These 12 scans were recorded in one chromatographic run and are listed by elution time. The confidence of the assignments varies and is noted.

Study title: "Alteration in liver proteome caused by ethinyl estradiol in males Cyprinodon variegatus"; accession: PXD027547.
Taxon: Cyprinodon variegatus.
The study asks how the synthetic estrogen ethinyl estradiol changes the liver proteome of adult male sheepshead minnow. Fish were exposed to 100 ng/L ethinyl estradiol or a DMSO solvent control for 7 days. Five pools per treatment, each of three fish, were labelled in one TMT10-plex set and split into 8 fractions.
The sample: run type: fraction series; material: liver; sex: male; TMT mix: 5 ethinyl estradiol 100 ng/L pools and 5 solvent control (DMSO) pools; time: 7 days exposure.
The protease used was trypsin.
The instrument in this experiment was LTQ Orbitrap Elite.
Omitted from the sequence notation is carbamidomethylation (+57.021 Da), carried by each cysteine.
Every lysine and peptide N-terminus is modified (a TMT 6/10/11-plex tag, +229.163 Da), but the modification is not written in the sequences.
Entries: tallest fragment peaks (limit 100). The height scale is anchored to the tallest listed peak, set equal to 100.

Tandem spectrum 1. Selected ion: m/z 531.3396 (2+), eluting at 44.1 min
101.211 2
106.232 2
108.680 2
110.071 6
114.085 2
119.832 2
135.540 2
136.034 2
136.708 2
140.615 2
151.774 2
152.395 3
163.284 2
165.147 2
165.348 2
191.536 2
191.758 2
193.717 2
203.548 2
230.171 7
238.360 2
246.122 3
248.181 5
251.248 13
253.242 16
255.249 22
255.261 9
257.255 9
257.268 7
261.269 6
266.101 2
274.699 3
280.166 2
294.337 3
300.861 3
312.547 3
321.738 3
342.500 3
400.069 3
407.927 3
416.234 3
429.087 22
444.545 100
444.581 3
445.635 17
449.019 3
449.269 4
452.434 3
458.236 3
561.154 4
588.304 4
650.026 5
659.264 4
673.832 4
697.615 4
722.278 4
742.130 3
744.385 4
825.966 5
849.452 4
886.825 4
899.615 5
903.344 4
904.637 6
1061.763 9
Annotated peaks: none made
Proposed peptide: not identified

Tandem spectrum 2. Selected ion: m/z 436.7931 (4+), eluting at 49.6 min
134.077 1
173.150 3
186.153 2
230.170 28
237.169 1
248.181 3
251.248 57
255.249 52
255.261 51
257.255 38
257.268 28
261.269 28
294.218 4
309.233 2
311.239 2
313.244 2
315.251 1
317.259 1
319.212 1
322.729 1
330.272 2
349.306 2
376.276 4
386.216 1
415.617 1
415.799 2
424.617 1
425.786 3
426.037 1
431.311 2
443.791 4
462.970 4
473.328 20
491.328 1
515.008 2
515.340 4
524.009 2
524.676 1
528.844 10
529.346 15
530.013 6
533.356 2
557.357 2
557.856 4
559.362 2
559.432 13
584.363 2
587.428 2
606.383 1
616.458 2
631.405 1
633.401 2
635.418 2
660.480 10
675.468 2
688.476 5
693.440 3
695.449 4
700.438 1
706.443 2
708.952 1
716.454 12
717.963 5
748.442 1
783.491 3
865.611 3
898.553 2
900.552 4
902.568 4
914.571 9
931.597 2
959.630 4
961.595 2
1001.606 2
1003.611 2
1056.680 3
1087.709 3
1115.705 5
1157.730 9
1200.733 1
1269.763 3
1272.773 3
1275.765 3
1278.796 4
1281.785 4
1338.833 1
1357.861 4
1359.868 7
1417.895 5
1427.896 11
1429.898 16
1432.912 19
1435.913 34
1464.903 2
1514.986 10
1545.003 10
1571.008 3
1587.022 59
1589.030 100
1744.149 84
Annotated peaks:
376.276  y1 +K
473.328  y2 +P
237.169  y2(2+)
1056.680  y5 +KPE
528.844  y5(2+)
1157.730  y6 +T
587.428  b1 +K
294.218  b1(2+)
688.476  b2 +T
424.617  b5(3+) +KPE
584.363  y3-H2O
559.432  a1
660.480  a2
1744.149  precursor
230.170  tag ion
Proposed peptide: KTKPEPK [long shot]

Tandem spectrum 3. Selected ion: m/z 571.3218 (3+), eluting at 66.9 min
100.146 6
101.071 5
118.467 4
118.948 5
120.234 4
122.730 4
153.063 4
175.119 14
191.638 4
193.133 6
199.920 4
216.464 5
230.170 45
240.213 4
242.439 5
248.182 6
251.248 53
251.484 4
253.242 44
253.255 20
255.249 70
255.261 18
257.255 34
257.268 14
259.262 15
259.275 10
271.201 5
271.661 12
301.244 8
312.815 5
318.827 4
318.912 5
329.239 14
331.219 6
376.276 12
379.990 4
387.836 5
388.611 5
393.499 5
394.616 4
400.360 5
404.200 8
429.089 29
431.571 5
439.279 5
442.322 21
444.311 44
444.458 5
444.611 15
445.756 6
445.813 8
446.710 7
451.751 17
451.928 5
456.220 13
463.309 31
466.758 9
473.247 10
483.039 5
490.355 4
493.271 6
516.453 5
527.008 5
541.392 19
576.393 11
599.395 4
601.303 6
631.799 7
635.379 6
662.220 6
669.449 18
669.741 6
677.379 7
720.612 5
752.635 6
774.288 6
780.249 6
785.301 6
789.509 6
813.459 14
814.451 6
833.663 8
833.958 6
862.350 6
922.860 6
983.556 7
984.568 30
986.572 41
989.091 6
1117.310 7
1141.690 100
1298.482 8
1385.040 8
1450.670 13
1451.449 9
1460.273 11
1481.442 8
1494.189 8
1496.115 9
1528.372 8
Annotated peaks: none made
Proposed peptide: none found

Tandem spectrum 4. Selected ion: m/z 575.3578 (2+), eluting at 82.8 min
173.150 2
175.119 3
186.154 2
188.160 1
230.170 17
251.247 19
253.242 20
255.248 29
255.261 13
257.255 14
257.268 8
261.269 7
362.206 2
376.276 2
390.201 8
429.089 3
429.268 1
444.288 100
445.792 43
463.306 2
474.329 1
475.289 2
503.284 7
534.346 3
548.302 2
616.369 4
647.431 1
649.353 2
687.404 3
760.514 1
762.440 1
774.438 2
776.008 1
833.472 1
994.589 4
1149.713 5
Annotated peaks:
175.119  y1 +R
760.514  y6
390.201  b1 +C
503.284  b2 +L
616.369  b3 +L
362.206  a1
475.289  a2
230.170  tag ion
Proposed peptide: CLLLFVR [toss-up]

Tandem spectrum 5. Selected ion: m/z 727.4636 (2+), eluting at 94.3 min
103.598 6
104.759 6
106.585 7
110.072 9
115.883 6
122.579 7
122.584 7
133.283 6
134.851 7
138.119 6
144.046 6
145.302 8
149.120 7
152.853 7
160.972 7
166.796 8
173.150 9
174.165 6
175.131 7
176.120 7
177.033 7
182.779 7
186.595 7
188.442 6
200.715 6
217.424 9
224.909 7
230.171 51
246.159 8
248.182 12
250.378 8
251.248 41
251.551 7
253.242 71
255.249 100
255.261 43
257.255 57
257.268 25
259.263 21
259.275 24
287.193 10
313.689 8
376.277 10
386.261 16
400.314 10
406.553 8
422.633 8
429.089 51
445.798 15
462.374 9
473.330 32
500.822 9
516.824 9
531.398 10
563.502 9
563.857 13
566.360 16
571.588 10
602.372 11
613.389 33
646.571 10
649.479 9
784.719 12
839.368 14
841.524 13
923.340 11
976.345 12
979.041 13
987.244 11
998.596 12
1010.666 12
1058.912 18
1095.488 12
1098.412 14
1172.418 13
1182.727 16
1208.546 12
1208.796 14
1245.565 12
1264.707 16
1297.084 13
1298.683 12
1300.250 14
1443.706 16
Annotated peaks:
376.277  y1 +K
473.330  y2 +P
287.193  b1 +G
386.261  b2 +V
613.389  b4 +IN
230.171  tag ion
Proposed peptide: GVINPVTAPK [toss-up]

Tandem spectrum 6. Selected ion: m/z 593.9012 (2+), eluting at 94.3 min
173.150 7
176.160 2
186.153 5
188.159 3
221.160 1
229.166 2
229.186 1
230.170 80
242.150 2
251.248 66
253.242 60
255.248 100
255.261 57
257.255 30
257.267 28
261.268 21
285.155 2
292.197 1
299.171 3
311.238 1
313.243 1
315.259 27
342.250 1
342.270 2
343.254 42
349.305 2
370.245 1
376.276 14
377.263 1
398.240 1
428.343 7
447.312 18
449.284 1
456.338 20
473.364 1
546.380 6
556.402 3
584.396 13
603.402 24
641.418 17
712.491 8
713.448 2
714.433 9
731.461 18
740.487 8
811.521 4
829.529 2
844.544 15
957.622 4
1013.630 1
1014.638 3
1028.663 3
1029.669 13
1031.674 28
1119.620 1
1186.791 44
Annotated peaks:
376.276  y1 +K
447.312  y2 +A
546.380  y3 +V
603.402  y4 +G
731.461  y5 +Q
844.544  y6 +I
343.254  b1 +L
456.338  b2 +I
584.396  b3 +Q
641.418  b4 +G
740.487  b5 +V
811.521  b6 +A
714.433  y5-NH3
315.259  a1
428.343  a2
556.402  a3
712.491  a5
1186.791  precursor
285.155  int QGV
299.171  int IQG
398.240  int IQGV
230.170  tag ion
Proposed peptide: LIQGVAK [very likely]
Precursor error: +2.3 ppm
Species: Cyprinodon variegatus

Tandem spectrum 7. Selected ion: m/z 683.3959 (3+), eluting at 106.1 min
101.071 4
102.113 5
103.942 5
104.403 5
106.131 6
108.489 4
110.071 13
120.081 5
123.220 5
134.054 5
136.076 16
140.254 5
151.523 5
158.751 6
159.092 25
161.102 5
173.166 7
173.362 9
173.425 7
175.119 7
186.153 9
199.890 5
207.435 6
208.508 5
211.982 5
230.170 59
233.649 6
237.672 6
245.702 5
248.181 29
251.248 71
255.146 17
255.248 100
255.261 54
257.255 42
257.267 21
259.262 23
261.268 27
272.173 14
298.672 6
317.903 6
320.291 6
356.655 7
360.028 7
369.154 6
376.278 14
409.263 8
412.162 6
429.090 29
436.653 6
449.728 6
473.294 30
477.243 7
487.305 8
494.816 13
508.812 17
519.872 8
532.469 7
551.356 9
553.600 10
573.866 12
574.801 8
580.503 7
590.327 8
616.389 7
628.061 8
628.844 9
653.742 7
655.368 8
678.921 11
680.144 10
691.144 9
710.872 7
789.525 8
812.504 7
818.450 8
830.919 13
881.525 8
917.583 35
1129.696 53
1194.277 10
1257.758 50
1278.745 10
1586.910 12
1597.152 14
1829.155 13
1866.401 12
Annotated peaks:
175.119  y1 +R
272.173  y2 +P
409.263  b3(2+) +KTE
473.294  b4(2+) +Q
508.812  b5(2+) +A
1129.696  b6 +L
1257.758  b7 +Q
678.921  b8(2+) +V
255.146  y2-NH3
789.525  a3
101.071  imm. Q
136.076  imm. Y
159.092  imm. W
230.170  tag ion
Proposed peptide: KTEQALQVWYAPR [very likely]
Precursor error: +1.9 ppm

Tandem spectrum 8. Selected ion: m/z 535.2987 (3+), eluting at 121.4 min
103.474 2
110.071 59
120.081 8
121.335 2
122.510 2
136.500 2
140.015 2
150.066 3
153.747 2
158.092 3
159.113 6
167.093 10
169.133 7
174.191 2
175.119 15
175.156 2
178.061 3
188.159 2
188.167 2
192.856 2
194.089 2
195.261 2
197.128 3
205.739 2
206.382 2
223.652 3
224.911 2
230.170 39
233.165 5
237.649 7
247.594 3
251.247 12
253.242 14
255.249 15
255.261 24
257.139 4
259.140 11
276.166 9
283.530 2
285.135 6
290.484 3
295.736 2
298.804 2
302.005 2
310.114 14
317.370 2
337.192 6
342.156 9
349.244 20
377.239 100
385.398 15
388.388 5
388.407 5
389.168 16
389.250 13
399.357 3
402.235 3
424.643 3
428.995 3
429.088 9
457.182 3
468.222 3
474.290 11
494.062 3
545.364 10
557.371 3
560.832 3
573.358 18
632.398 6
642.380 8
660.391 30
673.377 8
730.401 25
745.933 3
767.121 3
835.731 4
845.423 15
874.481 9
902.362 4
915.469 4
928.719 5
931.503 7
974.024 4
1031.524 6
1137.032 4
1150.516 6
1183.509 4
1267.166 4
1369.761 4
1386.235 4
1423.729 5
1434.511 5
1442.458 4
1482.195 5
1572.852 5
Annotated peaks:
175.119  y1 +R
276.166  y2 +T
389.250  y3 +L
673.377  y5 +HF
337.192  y5(2+)
730.401  y6 +G
845.423  y7 +D
1031.524  y9 +SV
377.239  b1 +F
474.290  b2 +P
573.358  b3 +V
660.391  b4 +S
874.481  b6 +VD
931.503  b7 +G
158.092  y1-NH3
259.140  y2-NH3
642.380  b4-H2O
349.244  a1
545.364  a3
632.398  a4
169.133  int PV-CO
197.128  int PV
257.139  int HF-CO
285.135  int HF
310.114  int DGH
342.156  int GHF
457.182  int DGHF
110.071  imm. H
120.081  imm. F
230.170  tag ion
Proposed peptide: FPVSVDGHFLTR [very likely]
Precursor error: +1.3 ppm

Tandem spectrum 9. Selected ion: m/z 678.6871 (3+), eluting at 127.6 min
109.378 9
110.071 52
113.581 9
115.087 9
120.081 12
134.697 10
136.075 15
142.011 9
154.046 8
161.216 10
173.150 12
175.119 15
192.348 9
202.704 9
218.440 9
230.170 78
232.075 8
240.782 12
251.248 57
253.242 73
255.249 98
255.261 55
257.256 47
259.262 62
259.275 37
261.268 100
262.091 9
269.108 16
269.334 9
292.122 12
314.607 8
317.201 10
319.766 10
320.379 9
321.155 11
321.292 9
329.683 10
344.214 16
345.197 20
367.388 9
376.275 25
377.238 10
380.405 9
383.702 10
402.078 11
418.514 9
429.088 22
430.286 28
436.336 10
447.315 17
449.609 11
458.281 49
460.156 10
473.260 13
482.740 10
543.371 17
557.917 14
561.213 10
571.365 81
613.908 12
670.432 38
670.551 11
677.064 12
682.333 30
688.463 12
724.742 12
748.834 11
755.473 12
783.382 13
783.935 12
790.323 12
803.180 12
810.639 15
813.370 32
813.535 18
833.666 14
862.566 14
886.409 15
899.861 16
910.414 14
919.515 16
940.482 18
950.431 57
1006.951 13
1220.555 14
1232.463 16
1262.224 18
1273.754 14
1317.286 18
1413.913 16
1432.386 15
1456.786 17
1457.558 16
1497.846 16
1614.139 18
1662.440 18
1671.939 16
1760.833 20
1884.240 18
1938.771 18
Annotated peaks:
175.119  y1 +R
682.333  y5
813.370  y6 +M
950.431  y7 +H
345.197  b1 +D
458.281  b2 +I
571.365  b3 +L
670.432  b4 +V
321.155  y2-NH3
317.201  a1
430.286  a2
543.371  a3
110.071  imm. H
136.075  imm. Y
230.170  tag ion
Proposed peptide: DILVNQTAHMLACYR [very likely]
Precursor error: +0.3 ppm

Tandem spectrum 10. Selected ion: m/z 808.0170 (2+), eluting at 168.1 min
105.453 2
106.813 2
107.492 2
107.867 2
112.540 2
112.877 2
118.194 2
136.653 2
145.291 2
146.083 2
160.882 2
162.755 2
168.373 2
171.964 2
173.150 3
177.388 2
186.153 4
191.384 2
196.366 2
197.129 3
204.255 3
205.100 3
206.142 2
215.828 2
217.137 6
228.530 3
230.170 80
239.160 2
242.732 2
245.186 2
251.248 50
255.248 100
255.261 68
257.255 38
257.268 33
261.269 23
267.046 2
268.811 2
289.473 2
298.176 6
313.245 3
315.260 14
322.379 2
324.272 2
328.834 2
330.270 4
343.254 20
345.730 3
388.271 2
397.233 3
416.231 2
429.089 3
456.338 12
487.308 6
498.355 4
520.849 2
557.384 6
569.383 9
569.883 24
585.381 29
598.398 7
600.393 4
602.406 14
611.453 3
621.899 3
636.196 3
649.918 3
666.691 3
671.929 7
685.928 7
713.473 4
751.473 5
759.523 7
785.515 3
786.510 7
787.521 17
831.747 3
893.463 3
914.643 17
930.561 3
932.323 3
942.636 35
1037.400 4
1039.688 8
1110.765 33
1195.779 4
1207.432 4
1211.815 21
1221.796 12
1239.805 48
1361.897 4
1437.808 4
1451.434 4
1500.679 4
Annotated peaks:
245.186  y2 +LL
343.254  b1 +L
456.338  b2 +L
585.381  b3 +E
942.636  b4 +K
1039.688  b5 +P
569.883  b6(2+) +V
1239.805  b7 +T
685.928  b8(2+) +M
1221.796  b7-H2O
315.260  a1
557.384  a3
914.643  a4
1211.815  a7
298.176  int PVT
600.393  int LEK
230.170  tag ion
Proposed peptide: LLEKPVTMLL [very likely]
Precursor error: -0.1 ppm
Species: Cyprinodon variegatus

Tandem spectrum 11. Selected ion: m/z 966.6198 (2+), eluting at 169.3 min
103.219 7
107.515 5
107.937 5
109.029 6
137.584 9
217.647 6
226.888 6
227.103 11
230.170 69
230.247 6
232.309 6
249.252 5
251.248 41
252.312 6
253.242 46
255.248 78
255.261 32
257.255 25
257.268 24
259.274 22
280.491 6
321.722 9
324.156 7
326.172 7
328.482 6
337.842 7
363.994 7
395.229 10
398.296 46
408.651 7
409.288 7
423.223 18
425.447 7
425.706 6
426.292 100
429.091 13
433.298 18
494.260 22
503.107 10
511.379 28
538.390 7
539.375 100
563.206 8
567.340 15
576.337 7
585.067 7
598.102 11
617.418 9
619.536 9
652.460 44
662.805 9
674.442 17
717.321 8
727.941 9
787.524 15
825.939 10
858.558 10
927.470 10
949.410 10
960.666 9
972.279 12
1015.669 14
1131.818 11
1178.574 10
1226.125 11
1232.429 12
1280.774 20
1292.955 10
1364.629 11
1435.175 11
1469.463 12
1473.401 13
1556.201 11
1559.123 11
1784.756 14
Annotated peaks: none made
Proposed peptide: not identified

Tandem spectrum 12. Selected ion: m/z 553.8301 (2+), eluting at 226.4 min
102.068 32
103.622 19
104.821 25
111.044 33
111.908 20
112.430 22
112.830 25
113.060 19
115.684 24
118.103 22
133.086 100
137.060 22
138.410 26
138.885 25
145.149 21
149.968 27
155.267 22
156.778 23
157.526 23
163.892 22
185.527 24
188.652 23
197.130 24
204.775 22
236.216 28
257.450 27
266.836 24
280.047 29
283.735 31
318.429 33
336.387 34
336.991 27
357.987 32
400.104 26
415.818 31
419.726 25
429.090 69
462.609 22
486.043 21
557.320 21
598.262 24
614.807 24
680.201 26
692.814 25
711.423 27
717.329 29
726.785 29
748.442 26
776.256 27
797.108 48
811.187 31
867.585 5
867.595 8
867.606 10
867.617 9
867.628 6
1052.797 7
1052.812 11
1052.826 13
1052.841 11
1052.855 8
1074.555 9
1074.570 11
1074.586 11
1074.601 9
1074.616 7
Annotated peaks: none made
Proposed peptide: unidentified